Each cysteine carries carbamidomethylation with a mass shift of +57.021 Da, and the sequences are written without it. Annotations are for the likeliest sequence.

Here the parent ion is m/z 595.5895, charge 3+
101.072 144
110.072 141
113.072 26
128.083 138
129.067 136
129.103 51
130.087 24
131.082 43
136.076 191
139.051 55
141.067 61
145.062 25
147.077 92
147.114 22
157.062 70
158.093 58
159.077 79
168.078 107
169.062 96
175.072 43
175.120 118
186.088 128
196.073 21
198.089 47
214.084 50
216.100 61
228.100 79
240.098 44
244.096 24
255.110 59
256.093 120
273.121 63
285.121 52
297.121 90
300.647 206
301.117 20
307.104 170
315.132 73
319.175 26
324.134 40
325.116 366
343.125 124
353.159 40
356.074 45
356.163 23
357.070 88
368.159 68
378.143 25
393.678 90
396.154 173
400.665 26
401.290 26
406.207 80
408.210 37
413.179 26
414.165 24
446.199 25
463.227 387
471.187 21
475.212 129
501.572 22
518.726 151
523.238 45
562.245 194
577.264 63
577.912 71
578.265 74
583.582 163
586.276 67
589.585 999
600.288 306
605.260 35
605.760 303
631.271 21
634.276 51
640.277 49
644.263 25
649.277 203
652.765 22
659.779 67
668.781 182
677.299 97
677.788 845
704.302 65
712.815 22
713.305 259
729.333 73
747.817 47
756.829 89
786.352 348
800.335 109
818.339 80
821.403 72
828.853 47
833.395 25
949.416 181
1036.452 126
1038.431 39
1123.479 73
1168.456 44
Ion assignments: 101.072 a1, 110.072 imm. H, 129.067 int AG, 131.082 int SA-CO, 136.076 imm. Y, 141.067 int SA-H2O, 145.062 int GS, 147.077 int SS-CO, 157.062 int SS-H2O, 158.093 a2, 159.077 int SA, 168.078 b2-H2O, 169.062 b2-NH3, 175.072 int SS, 175.120 y1, 186.088 b2, 198.089 int SAG-H2O, 216.100 int SAG, 255.110 b3-H2O, 256.093 b3-NH3, 273.121 b3, 300.647 y6 2+, 319.175 y3, 324.134 int GQ[Deamidated]H, 343.125 b4-NH3, 356.163 y7-H2O 2+, 393.678 y8 2+, 406.207 y4, 413.179 b5-H2O, 414.165 b5-NH3, 446.199 y5-NH3, 463.227 y5, 471.187 b6-NH3, 475.212 y9 2+, 518.726 y10 2+, 562.245 y11 2+, 589.585 p-H2O 3+, 600.288 y6, 605.760 y12 2+, 640.277 y13-H2O 2+, 644.263 b8-H2O, 649.277 y13 2+, 652.765 b14-H2O 2+, 668.781 y14-H2O 2+, 677.788 y14 2+, 704.302 y15-H2O 2+, 713.305 y15 2+, 729.333 y7, 747.817 y16-H2O 2+, 756.829 y16 2+, 786.352 y8, 800.335 y17 2+, 818.339 b10-H2O, 828.853 y18 2+, 949.416 y9, 1036.452 y10, 1123.479 y11, 1168.456 b13-NH3
Proposed sequence: QGSSAGSSSSYGQ[Deamidated]HGSGSR
How sure: 99%
Mods: deamidation on Q13; Precursor mass error: +6.1 ppm; Backbone bonds with an ion: 17 of 18; Source protein: Hornerin (HRNR, Q86YZ3); Residues: 507-525; Protein's organism: Homo sapiens

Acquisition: The specimen is from Homo sapiens. Recorded for this sample: material: colorectal tissue, microdissected cells (FFPE); clinical group: adenoma. The protease used was trypsin. The data were collected using HCD fragmentation.